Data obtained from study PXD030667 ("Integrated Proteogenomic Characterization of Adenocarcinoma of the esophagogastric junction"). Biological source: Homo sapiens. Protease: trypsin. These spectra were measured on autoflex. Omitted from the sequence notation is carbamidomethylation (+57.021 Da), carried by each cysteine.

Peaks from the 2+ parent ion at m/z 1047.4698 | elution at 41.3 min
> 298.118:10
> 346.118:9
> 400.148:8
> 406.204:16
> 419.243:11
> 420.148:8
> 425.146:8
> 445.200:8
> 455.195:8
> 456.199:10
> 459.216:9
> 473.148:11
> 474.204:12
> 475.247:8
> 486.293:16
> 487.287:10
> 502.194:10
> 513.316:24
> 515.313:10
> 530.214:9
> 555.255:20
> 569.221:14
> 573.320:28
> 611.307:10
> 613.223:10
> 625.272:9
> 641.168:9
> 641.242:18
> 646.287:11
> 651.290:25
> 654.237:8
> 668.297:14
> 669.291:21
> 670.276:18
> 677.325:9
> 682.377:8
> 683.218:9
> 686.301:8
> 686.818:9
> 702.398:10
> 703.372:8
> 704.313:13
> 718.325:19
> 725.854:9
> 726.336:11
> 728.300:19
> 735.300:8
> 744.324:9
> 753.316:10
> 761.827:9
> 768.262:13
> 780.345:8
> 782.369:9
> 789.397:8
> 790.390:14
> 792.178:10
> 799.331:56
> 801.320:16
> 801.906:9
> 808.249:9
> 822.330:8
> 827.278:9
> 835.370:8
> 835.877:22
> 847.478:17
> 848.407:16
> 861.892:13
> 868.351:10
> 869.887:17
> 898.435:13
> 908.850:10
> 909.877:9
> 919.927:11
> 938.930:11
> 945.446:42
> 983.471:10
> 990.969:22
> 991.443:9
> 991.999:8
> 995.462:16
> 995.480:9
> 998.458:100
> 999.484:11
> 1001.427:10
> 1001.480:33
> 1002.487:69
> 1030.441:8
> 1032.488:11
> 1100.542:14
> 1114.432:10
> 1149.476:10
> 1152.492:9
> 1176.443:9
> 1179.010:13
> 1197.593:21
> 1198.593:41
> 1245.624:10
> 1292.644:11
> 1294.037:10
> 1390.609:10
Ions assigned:
  513.316 y4
  848.407 y7 +PAS[Phospho]
  945.446 y8 +P
  1032.488 y9 +S
  1390.609 y12 +GWD
  704.313 b8
  1149.476 b12
  847.478 y8-H3PO4
  1292.644 y12-H3PO4
  686.818 y12-H2O++
  780.345 y14-NH3++
  790.390 y15-H3PO4++
  400.148 b5-NH3
  686.301 b8-H2O
  744.324 b9-NH3
Peptide call: NSTGGTSVGWDSPPAS[Phospho]PLQR
Confidence: very likely, 90%
Other contenders: none in contention
Molecular formula: C85H133N26O34P
Theoretical neutral mass: 2092.9215 Da
Cleavages seen: 5 of 19
Source protein: Alpha-1-syntrophin (SNTA1, Q13424)
Location: 178-197
Organism: Homo sapiens
Precursor neutral mass: 2092.925 Da